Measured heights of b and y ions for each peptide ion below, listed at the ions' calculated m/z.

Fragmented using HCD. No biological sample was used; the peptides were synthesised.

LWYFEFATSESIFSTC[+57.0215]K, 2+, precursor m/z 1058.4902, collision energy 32
* 147.113 -> 42 y(1)
* 300.171 -> 1000 b(2)
* 307.143 -> 175 y(2)
* 408.191 -> 157 y(3)
* 463.234 -> 285 b(3)
* 495.223 -> 352 y(4)
* 610.302 -> 41 b(4)
* 642.292 -> 401 y(5)
* 739.345 -> 66 b(5)
* 755.376 -> 90 y(6)
* 842.408 -> 221 y(7)
* 886.413 -> 38 b(6)
* 957.451 -> 38 b(7)
* 971.450 -> 122 y(8)
* 1058.482 -> 385 y(9)
* 1159.530 -> 380 y(10)
* 1230.567 -> 339 y(11)
* 1377.635 -> 237 y(12)
* 1506.678 -> 106 y(13)
* 1653.746 -> 71 y(14)
* 1816.810 -> 25 y(15)

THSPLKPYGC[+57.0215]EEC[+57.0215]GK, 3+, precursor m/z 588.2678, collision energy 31
* 147.113 -> 53 y(1)
* 204.134 -> 72 y(2)
* 239.114 -> 1000 b(2)
* 326.146 -> 297 b(3)
* 364.165 -> 93 y(3)
* 381.219 -> 39 b(7)²⁺
* 462.751 -> 39 b(8)²⁺
* 493.208 -> 67 y(4)
* 550.213 -> 261 y(9)²⁺
* 614.260 -> 123 y(10)²⁺
* 622.250 -> 55 y(5)
* 664.378 -> 37 b(6)
* 670.802 -> 36 y(11)²⁺
* 719.329 -> 354 y(12)²⁺
* 762.845 -> 698 y(13)²⁺
* 782.281 -> 82 y(6)
* 839.302 -> 257 y(7)
* 1002.366 -> 137 y(8)
* 1099.418 -> 875 y(9)
* 1227.513 -> 44 y(10)

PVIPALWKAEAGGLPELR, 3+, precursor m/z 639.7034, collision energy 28
* 175.119 -> 16 y(1)
* 197.128 -> 644 b(2)
* 257.653 -> 15 y(4)²⁺
* 288.203 -> 54 y(2)
* 310.213 -> 303 b(3)
* 407.265 -> 11 b(4)
* 478.302 -> 12 b(5)
* 488.803 -> 8 b(9)²⁺
* 514.298 -> 95 y(4)
* 553.324 -> 13 b(10)²⁺
* 570.822 -> 25 y(11)²⁺
* 588.842 -> 6 b(11)²⁺
* 591.386 -> 24 b(6)
* 663.862 -> 37 y(12)²⁺
* 684.404 -> 24 y(6)
* 720.404 -> 29 y(13)²⁺
* 741.425 -> 86 y(7)
* 755.922 -> 37 y(14)²⁺
* 777.466 -> 22 b(7)
* 804.449 -> 1000 y(15)²⁺
* 812.462 -> 67 y(8)
* 815.454 -> 6 b(16)²⁺
* 860.991 -> 204 y(16)²⁺
* 910.525 -> 41 y(17)²⁺
* 941.505 -> 48 y(9)
* 1012.542 -> 80 y(10)
* 1140.637 -> 26 y(11)
* 1326.716 -> 11 y(12)

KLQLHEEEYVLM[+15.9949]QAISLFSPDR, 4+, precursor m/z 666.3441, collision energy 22
* 175.119 -> 20 y(1)
* 194.103 -> 16 y(3)²⁺
* 311.153 -> 33 y(5)²⁺
* 367.695 -> 27 y(6)²⁺
* 387.199 -> 154 y(3)
* 411.211 -> 53 y(7)²⁺
* 467.753 -> 73 y(8)²⁺
* 474.231 -> 352 y(4)
* 504.261 -> 18 b(8)²⁺
* 510.594 -> 221 b(12)³⁺
* 553.280 -> 459 b(13)³⁺
* 567.301 -> 19 y(10)²⁺
* 576.959 -> 1000 b(14)³⁺
* 585.793 -> 34 b(9)²⁺
* 614.654 -> 179 b(15)³⁺
* 621.299 -> 837 y(5)
* 635.327 -> 151 b(10)²⁺
* 643.664 -> 174 b(16)³⁺
* 681.359 -> 12 b(17)³⁺
* 691.869 -> 149 b(11)²⁺
* 730.382 -> 23 b(18)³⁺
* 734.383 -> 211 y(6)
* 765.387 -> 261 b(12)²⁺
* 821.415 -> 774 y(7)
* 829.416 -> 261 b(13)²⁺
* 864.935 -> 657 b(14)²⁺
* 921.477 -> 125 b(15)²⁺
* 934.499 -> 342 y(8)
* 964.993 -> 118 b(16)²⁺
* 1005.536 -> 60 y(9)
* 1021.535 -> 73 b(17)²⁺
* 1095.069 -> 13 b(18)²⁺
* 1133.595 -> 24 y(10)